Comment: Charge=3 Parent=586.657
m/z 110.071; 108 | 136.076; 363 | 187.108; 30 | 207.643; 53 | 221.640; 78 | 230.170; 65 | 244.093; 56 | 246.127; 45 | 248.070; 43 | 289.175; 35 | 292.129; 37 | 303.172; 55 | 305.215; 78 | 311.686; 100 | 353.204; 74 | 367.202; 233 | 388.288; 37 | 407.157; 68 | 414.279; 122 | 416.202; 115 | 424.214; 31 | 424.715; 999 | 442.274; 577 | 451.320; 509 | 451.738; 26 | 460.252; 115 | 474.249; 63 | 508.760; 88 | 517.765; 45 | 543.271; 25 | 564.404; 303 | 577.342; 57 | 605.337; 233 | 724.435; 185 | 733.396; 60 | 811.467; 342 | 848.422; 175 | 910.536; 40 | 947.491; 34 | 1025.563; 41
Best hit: [+304.2071]-HYQDVSC[+57.0215]LK[+304.2071] (99%)
Mods: a TMTpro tag on the N-terminus, carbamidomethylation on C7 and a TMTpro tag on K9
Molecular formula: C65[13C]14H126N16[15N]4O22S
Calculated monoisotopic mass: 1756.9427 Da
Backbone bonds with an ion: 8 of 8
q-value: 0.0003
Source protein: WD repeat-containing protein 18 (Wdr18, Q4VBE8)
Protein positions: 120-128
Observed mass: 1756.949 Da
Order not shown by the fragments: none
Peaks accounted for:
m/z 110.071; 108 "Imm-H" | 136.076; 363 "Imm-Y" | 187.108; 30 "VS internal" | 207.643; 53 "n/a" | 221.640; 78 "b1++" | 230.170; 65 "n/a" | 244.093; 56 "QD internal" | 246.127; 45 "n/a" | 248.070; 43 "SC[+57.0215] internal" | 289.175; 35 "n/a" | 292.129; 37 "YQ internal" | 303.172; 55 "b2++" | 305.215; 78 "cleaved tag" | 311.686; 100 "n/a" | 353.204; 74 "n/a" | 367.202; 233 "b3++" | 388.288; 37 "n/a" | 407.157; 68 "YQD internal" | 414.279; 122 "a1+" | 416.202; 115 "b4-NH3++" | 424.214; 31 "n/a" | 424.715; 999 "b4++" | 442.274; 577 "b1+" | 451.320; 509 "y1+" | 451.738; 26 "n/a" | 460.252; 115 "n/a" | 474.249; 63 "b5++" | 508.760; 88 "b6-H2O++" | 517.765; 45 "b6++" | 543.271; 25 "n/a" | 564.404; 303 "y2+" | 577.342; 57 "a2+" | 605.337; 233 "b2+" | 724.435; 185 "y3+" | 733.396; 60 "b3+" | 811.467; 342 "y4+" | 848.422; 175 "b4+" | 910.536; 40 "y5+" | 947.491; 34 "b5+" | 1025.563; 41 "y6+"

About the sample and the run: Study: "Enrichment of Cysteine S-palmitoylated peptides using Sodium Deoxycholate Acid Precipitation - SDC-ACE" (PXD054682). Species in the dataset: Acyrthosiphon pisum and Mus musculus. Sample conditions: material: tissue membrane protein fraction (pooled TMT mix of six tissues); tmt channels: kidney, heart, brain, liver, brown adipose tissue, white adipose tissue (2 replicates each), tissue mixture; extract: SDC-ACE enriched de-palmitoylated peptides; method: TMTpro labelling, high pH RP fractionation, Orbitrap Exploris 480, HCD; fraction: high pH fraction 05. Digested with trypsin. Fragmentation type: HCD.